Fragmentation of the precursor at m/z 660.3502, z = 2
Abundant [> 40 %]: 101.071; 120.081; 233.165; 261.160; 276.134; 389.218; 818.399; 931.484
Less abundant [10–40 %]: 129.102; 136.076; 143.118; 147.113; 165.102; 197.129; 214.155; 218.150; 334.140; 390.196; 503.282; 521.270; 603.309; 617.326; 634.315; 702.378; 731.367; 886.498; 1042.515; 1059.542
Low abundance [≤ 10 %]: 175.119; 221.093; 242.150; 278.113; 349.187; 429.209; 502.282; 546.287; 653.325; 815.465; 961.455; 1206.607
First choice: IFQISNNLGDAK
ID confidence: near certain
Chemical formula: C58H94N16O19
Theoretical neutral mass: 1318.6881 Da
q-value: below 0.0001
Source protein: O-succinylhomoserine sulfhydrylase (metZ, A1BA18)
Position in protein: 337-348
Observed mass: 1318.686 Da
Peaks accounted for:
y1	147.113
y2	218.150
y4	390.196
y5	503.282
y6	617.326
y7	731.367
y8	818.399
y9	931.484
y10	1059.542
y11	1206.607
b2	261.160
b3	389.218
y1-H2O	129.102
y10-NH3	1042.515
y10-H2O++	521.270
a2	233.165
internal QI-CO	214.155
internal QI	242.150
internal FQ	276.134
internal ISNN	429.209
immonium Q	101.071
immonium F	120.081

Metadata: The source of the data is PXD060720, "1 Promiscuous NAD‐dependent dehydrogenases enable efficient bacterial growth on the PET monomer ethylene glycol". Taxon: Paracoccus denitrificans SD1. The digest was prepared with trypsin. Measured on Orbitrap Exploris 480 (HCD).